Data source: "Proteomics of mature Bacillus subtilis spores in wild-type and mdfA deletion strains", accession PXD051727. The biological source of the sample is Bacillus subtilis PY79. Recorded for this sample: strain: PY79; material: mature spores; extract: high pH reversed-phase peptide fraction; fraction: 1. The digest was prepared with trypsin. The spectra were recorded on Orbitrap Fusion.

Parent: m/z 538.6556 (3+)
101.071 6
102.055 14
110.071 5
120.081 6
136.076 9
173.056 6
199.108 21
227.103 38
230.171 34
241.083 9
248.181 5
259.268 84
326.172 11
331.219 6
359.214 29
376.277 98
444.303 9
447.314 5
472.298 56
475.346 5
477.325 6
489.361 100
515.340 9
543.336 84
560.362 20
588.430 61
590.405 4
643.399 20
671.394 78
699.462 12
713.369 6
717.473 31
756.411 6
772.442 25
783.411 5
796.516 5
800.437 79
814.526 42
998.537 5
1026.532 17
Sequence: [+229.1629]-ELAQEPEVLK[+229.1629] (0.99)
Formula: C67[13C]8H126N14[15N]2O22; Matched intensity: 84%; Cleavages seen: 9 of 9; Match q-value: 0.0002; Protein match: Probable ATP-dependent RNA helicase YfmL (yfmL, O34750); Taxon: Bacillus subtilis; Order not fixed by the main ion series: none
Peak labels:
376.277  y1
489.361  y2
588.430  y3
717.473  y4
814.526  y5
359.214  b1
472.298  b2
543.336  b3
671.394  b4
800.437  b5
1026.532  b7
699.462  y4-H2O
796.516  y5-H2O
783.411  b5-NH3
331.219  a1
444.303  a2
515.340  a3
643.399  a4
772.442  a5
998.537  a7
199.108  int(EP-CO)
227.103  int(EP)
326.172  int(PEV)
101.071  imm Q
102.055  imm E
230.171  intact tag